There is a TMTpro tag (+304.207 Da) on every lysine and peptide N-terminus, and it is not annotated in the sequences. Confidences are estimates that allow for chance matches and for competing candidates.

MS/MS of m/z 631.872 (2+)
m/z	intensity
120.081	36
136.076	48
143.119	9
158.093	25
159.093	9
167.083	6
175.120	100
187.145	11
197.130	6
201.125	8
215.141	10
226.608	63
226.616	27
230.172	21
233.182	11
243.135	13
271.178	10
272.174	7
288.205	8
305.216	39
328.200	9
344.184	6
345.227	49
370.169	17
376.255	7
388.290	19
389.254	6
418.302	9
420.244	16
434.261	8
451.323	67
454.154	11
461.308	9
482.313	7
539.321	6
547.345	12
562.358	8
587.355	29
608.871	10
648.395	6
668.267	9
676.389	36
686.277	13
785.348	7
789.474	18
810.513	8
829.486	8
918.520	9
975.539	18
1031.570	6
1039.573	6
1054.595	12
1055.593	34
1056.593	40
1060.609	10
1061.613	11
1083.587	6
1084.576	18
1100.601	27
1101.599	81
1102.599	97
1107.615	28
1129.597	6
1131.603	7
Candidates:
  ELELEGLR (almost certain, 99%)
Modifications: only the fixed ones
Calculated monoisotopic mass: 1261.7203 Da
Backbone bonds with an ion: 7 of 7
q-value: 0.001
Protein: Coiled-coil domain-containing protein 30 (Ccdc30, Q8BVF4)
Protein's organism: Mus musculus
Order taken from the database: none
Peak identities: y(1)-NH3 at 158.093; y(1) at 175.120; y(2)-NH3 at 271.178; y(2) at 288.205; cleaved tag at 305.216; y(3)-NH3 at 328.200; y(3) at 345.227; b(1) at 434.261; b(2) at 547.345; y(5) at 587.355; a(3) at 648.395; b(3) at 676.389; b(4) at 789.474; y(7) at 829.486; b(5) at 918.520; b(6) at 975.539

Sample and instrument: This sample is of Mus musculus origin. The protein sample was treated with trypsin for digestion. Instrument: Orbitrap Exploris 480; fragmentation: HCD.